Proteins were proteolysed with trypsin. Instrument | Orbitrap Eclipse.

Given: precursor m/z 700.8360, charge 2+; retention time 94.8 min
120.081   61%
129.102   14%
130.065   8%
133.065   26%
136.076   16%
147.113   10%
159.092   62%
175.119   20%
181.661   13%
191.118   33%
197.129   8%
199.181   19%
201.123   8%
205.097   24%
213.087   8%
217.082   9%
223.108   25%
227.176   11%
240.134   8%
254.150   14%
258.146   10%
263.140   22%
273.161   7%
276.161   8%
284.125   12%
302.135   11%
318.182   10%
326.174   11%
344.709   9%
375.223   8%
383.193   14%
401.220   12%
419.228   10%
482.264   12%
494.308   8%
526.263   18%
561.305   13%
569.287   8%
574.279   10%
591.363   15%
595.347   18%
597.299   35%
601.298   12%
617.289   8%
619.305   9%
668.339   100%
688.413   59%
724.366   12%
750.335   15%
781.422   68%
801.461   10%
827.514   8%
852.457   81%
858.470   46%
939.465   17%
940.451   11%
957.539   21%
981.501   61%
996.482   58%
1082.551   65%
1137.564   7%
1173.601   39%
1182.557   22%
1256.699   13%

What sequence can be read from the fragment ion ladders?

The precursor m/z of 700.8360 at charge 2+ translates to a neutral mass of 1399.657 Da.

The y series goes from the C-terminus, and its starting value is water plus a proton (19.018):
y1 147.113: +128.095 = K
y2 276.161: +129.048 = E
y3 375.223: +99.062 = V
y4 561.305: +186.082 = W
y5 724.366: +163.061 = Y
y7 939.465: +215.099 = maybe N + T, or Q + S; order not shown
y8 996.482: +57.017 = G
y9 1182.557: +186.075 = W
Delta mass, final y ion to intact peptide (MH+): 218.11 = maybe A + F; order not shown

Result: [218.11 Da]WG[215.099 Da]YWVEK, incomplete where a mass is shown.

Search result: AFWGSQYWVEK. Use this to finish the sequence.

218.11 = AF (calculated 218.106)
215.099 = SQ (calculated 215.091)
The whole peptide comes to 1399.656 Da, against 1399.657 measured.

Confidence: 99%
What each peak is: 120.081 (imm(F)); 129.102 (y1-H2O+); 136.076 (imm(Y)); 147.113 (y1+); 159.092 (imm(W)); 191.118 (a2+); 258.146 (y2-H2O+); 276.161 (y2+); 375.223 (y3+); 561.305 (y4+); 724.366 (y5+); 939.465 (y7+); 996.482 (y8+); 1182.557 (y9+)
Probable co-eluting peptide: FGLTEAIAAYSTR/2 at m/z 700.37, with 175.119 (y1+); 205.097 (b2+); 318.182 (b3+); 419.228 (b4+); 526.263 (y4+); 597.299 (y5+); 619.305 (b6+); 668.339 (y6+); 781.422 (y7+); 852.457 (y8+); 981.501 (y9+); 1082.551 (y10+)